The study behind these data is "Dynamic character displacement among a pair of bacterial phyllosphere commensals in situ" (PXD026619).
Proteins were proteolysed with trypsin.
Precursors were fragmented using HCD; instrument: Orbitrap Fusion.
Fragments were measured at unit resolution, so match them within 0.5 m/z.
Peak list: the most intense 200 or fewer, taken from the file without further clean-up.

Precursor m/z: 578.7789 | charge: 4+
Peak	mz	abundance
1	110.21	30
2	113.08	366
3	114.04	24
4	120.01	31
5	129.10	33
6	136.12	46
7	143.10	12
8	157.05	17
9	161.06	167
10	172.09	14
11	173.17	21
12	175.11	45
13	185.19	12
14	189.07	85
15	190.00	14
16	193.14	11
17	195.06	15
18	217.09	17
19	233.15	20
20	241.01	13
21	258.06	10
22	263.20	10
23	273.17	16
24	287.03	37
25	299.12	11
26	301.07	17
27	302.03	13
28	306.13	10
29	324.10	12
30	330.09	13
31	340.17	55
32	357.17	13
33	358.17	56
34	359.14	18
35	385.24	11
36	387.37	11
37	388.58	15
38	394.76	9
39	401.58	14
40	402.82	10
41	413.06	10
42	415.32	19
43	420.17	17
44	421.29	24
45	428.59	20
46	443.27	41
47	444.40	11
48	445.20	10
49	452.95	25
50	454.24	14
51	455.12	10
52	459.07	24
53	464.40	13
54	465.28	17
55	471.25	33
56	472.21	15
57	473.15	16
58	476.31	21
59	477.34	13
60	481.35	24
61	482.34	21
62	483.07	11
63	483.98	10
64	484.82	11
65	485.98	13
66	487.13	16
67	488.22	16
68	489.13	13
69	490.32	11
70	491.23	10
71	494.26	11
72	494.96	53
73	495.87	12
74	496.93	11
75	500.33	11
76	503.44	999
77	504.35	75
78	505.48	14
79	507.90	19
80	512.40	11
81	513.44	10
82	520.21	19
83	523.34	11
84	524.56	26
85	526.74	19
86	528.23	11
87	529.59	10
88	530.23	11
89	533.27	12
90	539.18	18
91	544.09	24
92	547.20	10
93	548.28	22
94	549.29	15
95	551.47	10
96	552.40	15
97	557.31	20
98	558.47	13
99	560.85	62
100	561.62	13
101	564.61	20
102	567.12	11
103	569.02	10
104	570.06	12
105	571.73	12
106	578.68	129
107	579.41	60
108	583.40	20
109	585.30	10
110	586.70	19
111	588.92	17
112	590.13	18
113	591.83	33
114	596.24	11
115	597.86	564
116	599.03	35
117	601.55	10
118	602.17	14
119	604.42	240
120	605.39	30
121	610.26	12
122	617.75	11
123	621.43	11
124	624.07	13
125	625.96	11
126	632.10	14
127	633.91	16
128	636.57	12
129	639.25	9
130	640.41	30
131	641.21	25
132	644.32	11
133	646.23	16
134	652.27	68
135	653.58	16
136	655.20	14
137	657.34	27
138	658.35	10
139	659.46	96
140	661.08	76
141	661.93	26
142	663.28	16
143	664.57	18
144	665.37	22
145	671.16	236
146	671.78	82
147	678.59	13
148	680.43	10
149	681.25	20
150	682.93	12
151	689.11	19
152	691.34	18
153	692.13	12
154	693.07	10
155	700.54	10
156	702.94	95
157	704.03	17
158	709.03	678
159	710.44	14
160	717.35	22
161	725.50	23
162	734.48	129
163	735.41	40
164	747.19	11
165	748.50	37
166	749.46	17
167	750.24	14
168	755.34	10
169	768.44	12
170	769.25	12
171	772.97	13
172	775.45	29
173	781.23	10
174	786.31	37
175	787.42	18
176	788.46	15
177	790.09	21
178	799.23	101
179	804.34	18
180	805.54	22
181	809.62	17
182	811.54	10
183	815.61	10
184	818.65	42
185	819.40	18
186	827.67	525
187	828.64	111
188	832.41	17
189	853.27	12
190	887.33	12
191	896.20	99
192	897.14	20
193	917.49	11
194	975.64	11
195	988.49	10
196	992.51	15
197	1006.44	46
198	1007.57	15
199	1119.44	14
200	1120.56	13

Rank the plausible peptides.
* GMIGYHGEFLSDTRGTGIMNR [high, 99%]

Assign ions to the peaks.
110.21 H immonium, 120.01 F immonium, 136.12 Y immonium, 161.06 a(2)+, 175.11 y(1)+, 189.07 b(2)+, 503.44 y(9)++, 560.85 y(10)++, 597.86 y(16)+++, 604.42 y(11)++, 659.46 b(6)+, 661.08 y(12)++, 671.16 y(18)+++, 702.94 y(19)-H2O+++, 709.03 y(19)+++, 734.48 y(13)++, 748.50 y(7)+, 749.46 y(7)+ iso1, 799.23 y(14)++, 827.67 y(15)++, 896.20 y(16)++